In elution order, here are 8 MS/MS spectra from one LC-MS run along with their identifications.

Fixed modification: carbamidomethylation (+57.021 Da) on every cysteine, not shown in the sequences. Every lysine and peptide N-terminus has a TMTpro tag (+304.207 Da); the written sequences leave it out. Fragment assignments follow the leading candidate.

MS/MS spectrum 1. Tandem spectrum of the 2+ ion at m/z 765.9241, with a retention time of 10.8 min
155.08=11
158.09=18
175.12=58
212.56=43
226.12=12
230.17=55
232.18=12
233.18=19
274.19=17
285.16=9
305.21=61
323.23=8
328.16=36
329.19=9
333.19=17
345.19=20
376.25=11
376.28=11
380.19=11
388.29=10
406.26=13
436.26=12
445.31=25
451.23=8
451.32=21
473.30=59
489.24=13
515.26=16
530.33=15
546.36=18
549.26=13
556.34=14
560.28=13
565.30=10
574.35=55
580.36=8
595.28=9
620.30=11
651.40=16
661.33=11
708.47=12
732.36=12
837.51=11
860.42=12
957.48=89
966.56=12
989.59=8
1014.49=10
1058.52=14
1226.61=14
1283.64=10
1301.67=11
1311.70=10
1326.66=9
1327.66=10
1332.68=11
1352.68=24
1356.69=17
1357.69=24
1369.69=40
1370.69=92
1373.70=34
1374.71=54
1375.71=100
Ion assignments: 158.09 y1-NH3+; 175.12 y1+; 305.21 tag ion; 436.26 b1+; 565.30 b2+; 708.47 y3+; 837.51 y4+; 966.56 y5+
Call: MEEETKR, fairly high
Modifications: only the fixed ones | Molecular formula: C52[13C]14H113N13[15N]4O21S | Protein's organism: Rattus norvegicus

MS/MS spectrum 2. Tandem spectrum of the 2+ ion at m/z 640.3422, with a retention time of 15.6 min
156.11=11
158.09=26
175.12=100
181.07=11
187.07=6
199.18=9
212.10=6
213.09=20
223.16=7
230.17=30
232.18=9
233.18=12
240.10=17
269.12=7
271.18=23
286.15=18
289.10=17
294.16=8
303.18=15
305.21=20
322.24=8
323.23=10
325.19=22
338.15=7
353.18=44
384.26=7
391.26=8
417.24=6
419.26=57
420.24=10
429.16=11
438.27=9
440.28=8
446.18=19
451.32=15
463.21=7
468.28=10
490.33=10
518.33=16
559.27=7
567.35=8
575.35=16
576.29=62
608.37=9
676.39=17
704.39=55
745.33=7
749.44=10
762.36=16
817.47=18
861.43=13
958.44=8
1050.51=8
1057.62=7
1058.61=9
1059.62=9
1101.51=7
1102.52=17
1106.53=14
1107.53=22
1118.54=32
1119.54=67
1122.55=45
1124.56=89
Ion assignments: 158.09 y1-NH3+; 175.12 y1+; 286.15 y2-NH3+; 303.18 y2+; 305.21 tag ion; 391.26 a1+; 419.26 b1+; 446.18 y3-NH3+; 463.21 y3+; 490.33 a2+; 518.33 b2+; 559.27 y4-NH3+; 575.35 b3+; 576.29 y4+; 676.39 a4+; 704.39 b4+; 745.33 y6-NH3+; 762.36 y6+; 817.47 b5+; 861.43 y7+
Call: NVGELCQR, high
Modifications: only the fixed ones | Molecular formula: C46[13C]7H91N15[15N]2O17S | Protein's organism: Rattus norvegicus

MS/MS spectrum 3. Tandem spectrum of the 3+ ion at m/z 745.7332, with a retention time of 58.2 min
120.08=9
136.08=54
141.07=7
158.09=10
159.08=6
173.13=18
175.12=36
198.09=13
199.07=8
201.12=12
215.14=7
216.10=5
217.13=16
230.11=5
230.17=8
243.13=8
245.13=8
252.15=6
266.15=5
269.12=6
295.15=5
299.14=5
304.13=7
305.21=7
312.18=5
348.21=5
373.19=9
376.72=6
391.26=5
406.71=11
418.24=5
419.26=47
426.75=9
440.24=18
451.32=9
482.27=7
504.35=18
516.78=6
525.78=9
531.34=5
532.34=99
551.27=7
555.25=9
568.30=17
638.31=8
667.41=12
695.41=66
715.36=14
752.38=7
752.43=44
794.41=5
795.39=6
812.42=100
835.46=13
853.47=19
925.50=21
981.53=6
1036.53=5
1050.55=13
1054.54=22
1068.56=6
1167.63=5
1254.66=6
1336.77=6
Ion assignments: 120.08 F immonium; 136.08 Y immonium; 141.07 GT-H2O internal; 158.09 y1-NH3+; 159.08 GT internal; 173.13 SL-CO internal; 175.12 y1+; 198.09 QS-H2O internal; 201.12 SL internal; 215.14 LE-CO internal; 216.10 QS internal; 217.13 PF-CO internal; 230.11 TQ internal; 243.13 LE internal; 245.13 PF internal; 295.15 y2-NH3+; 305.21 tag ion; 312.18 y2+; 373.19 PFQ internal; 391.26 a1+; 406.71 y7++; 419.26 b1+; 440.24 y4+; 504.35 a2+; 532.34 b2+; 551.27 y5-NH3+; 568.30 y5+; 638.31 PFQGAH internal; 667.41 a3+; 695.41 b3+; 715.36 y6+; 752.43 b4+; 795.39 y7-NH3+; 812.42 y7+; 835.46 b5-H2O+; 853.47 b5+; 925.50 y8+; 981.53 b6+; 1036.53 y9-H2O+; 1050.55 b7-H2O+; 1054.54 y9+; 1068.56 b7+; 1167.63 y10+; 1254.66 y11+
Call: NLYGTQSLELPFQGAHR, high
Modifications: only the fixed ones | Molecular formula: C94[13C]7H156N26[15N]2O29

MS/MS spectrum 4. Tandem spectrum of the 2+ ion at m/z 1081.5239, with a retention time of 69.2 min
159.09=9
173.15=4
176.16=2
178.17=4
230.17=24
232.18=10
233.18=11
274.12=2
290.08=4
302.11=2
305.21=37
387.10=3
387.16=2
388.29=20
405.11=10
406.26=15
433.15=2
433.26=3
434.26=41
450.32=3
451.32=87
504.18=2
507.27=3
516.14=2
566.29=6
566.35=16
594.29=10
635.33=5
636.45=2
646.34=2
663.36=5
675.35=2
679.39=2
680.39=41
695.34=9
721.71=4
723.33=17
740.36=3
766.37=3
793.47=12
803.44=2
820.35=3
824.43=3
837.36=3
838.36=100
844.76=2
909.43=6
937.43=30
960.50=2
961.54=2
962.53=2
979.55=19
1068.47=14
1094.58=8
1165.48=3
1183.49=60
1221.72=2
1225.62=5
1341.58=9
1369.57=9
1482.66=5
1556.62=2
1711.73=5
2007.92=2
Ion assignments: 159.09 W immonium; 274.12 DW-CO internal; 290.08 CE internal; 302.11 DW internal; 305.21 tag ion; 387.10 CED-H2O internal; 405.11 CED internal; 406.26 a1+; 433.15 MDW internal; 434.26 b1+; 451.32 y1+; 504.18 CEDV internal; 566.29 a2+; 566.35 y2+; 594.29 b2+; 663.36 y3-NH3+; 680.39 y3+; 695.34 a3+; 723.33 b3+; 793.47 y4+; 820.35 b4-H2O+; 838.36 b4+; 909.43 a5+; 937.43 b5+; 961.54 y5-H2O+; 962.53 y5-NH3+; 979.55 y5+; 1068.47 b6+; 1094.58 y6+; 1165.48 b7-H2O+; 1183.49 b7+; 1225.62 y7+; 1341.58 a8+; 1369.57 b8+; 1482.66 b9+; 1711.73 b11+
Call: ECEDVMDWINDK, high
Modifications: only the fixed ones | Molecular formula: C80[13C]14H146N18[15N]4O31S2

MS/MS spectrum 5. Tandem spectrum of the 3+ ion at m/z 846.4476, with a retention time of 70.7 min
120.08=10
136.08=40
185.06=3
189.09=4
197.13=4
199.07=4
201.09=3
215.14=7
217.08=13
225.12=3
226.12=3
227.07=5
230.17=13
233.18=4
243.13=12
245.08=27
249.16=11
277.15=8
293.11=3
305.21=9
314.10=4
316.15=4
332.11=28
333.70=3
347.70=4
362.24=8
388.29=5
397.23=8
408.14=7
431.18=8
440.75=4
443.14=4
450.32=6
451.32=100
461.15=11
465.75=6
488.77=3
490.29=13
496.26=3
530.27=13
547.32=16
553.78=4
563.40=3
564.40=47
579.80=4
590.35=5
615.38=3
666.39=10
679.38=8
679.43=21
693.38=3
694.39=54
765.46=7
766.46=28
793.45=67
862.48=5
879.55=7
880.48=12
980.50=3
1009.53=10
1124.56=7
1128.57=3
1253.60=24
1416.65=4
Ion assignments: 120.08 F immonium; 136.08 Y immonium; 189.09 SE-CO internal; 199.07 SE-H2O internal; 215.14 LE-CO internal; 217.08 SE internal; 225.12 LE-H2O internal; 227.07 ED-H2O internal; 243.13 LE internal; 245.08 ED internal; 249.16 YL-CO internal; 277.15 YL internal; 293.11 EY internal; 305.21 tag ion; 314.10 SED-H2O internal; 316.15 VSE internal; 332.11 SED internal; 362.24 b1+; 408.14 DEY internal; 431.18 VSED internal; 451.32 y1+; 461.15 SEDE internal; 490.29 b2+; 547.32 b3+; 564.40 y2+; 666.39 a4+; 679.43 y3+; 694.39 b4+; 765.46 a5+; 766.46 y4+; 793.45 b5+; 862.48 b6-H2O+; 879.55 y5+; 880.48 b6+; 1009.53 b7+; 1124.56 b8+; 1253.60 b9+; 1416.65 b10+
Call: GQGFVSEDEYLEISDIK, high
Modifications: only the fixed ones | Molecular formula: C101[13C]14H179N21[15N]4O38 | Protein's organism: Rattus norvegicus

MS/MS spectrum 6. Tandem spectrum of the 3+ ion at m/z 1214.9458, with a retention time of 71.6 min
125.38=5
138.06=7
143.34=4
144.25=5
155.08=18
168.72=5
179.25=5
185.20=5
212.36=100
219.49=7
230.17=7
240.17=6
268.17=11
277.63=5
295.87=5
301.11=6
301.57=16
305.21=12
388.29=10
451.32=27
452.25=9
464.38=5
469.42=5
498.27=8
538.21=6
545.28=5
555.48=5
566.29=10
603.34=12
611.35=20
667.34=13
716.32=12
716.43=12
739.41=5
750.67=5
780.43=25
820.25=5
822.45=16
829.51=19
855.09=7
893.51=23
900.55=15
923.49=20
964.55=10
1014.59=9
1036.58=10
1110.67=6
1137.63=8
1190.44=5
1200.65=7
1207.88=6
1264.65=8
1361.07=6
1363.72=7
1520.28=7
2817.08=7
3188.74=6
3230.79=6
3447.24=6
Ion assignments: 268.17 PGL internal; 301.11 NGE internal; 305.21 tag ion; 451.32 y1+; 452.25 b1+; 566.29 b2+; 603.34 b3-CH4SO+; 611.35 y2+; 667.34 b3+; 716.43 b4-CH4SO+; 739.41 y3+; 780.43 b4+; 822.45 y4-H2O+; 829.51 b5-CH4SO+; 893.51 b5+; 900.55 b6-CH4SO+; 923.49 y5-CH4SO+; 964.55 b6+; 1014.59 b7-CH4SO+; 1036.58 y6-CH4SO+; 1137.63 y7-CH4SO+; 1200.65 b9-CH4SO+; 1264.65 b9+; 1363.72 b10+
Call: M[+15.9949]NTLLANGEVPGLFEGDEYATLM[+15.9949]TQCK, fairly high
Modifications: oxidation on M1 and oxidation on M23 | Molecular formula: C145[13C]14H254N34[15N]4O52S3

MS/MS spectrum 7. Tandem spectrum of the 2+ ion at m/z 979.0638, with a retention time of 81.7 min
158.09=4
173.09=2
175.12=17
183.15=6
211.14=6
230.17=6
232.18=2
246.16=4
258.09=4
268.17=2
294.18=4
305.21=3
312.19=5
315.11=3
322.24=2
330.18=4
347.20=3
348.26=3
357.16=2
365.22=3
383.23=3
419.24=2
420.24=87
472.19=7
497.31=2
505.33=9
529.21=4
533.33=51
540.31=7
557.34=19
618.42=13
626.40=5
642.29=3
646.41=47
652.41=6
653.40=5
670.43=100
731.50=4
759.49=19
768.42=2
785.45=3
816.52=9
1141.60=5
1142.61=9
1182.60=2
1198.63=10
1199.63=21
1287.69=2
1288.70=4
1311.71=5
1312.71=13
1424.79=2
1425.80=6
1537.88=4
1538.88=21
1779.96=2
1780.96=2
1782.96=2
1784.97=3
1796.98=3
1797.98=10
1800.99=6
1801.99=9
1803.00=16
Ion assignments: 158.09 y1-NH3+; 173.09 TA internal; 175.12 y1+; 183.15 LP-CO internal; 211.14 LP internal; 246.16 y2+; 258.09 PC internal; 268.17 LGP internal; 294.18 PLT-H2O internal; 305.21 tag ion; 312.19 PLT internal; 315.11 GPC internal; 330.18 y3-NH3+; 347.20 y3+; 357.16 PCV internal; 383.23 PLTA internal; 420.24 b1+; 472.19 PCVD internal; 505.33 a2+; 533.33 b2+; 540.31 y5-NH3+; 557.34 y5+; 618.42 a3+; 646.41 b3+; 652.41 y6-H2O+; 653.40 y6-NH3+; 670.43 y6+; 731.50 a4+; 759.49 b4+; 768.42 y7-NH3+; 785.45 y7+; 816.52 b5+; 1141.60 y10+; 1198.63 y11+; 1287.69 b9+; 1311.71 y12+; 1424.79 y13+; 1537.88 y14+
Call: DLLLGPCVDLPLTAR, high
Modifications: only the fixed ones | Molecular formula: C81[13C]7H150N20[15N]2O25S | Protein's organism: Rattus norvegicus

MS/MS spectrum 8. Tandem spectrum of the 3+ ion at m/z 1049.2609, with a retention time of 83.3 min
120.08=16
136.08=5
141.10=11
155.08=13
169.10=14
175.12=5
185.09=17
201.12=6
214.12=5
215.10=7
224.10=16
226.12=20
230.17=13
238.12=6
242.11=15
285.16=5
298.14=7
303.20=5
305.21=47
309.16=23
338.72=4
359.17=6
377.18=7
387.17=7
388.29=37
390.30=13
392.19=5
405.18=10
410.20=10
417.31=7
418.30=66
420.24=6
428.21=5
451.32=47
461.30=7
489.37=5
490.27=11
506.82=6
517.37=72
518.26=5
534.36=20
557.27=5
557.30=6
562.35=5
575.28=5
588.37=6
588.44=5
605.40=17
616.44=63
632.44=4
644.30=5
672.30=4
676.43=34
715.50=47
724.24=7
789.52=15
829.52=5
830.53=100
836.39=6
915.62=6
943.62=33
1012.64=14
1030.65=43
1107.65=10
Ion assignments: 120.08 F immonium; 136.08 Y immonium; 141.10 PA-CO internal; 155.08 PG internal; 169.10 PA internal; 185.09 SP internal; 201.12 IS internal; 215.10 VD internal; 224.10 PGS-H2O internal; 226.12 PAG internal; 242.11 PGS internal; 285.16 LGN internal; 305.21 tag ion; 390.30 a1+; 405.18 PGSY internal; 418.30 b1+; 428.21 PAGTT internal; 451.32 y1+; 489.37 a2+; 517.37 b2+; 518.26 PGSYL internal; 534.36 y2-CH4SO+; 575.28 PGSYLG internal; 588.44 a3+; 605.40 y3-CH4SO+; 616.44 b3+; 676.43 y4-CH4SO+; 715.50 b4+; 789.52 y5-CH4SO+; 830.53 b5+; 915.62 a6+; 943.62 b6+; 1012.64 b7-H2O+; 1030.65 b7+; 1107.65 y8-CH4SO+
Call: LVVVDISPAGTTPGSYLGNFIAAM[+15.9949]K, fairly high
Modifications: oxidation on M24 | Molecular formula: C131[13C]14H235N29[15N]4O41S

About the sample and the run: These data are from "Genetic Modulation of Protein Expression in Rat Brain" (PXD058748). The analysed material came from Rattus norvegicus. Conditions of this sample: material: whole brain. Proteins were subjected to digestion with trypsin. Fragment spectra were generated by HCD and measured on Orbitrap Fusion.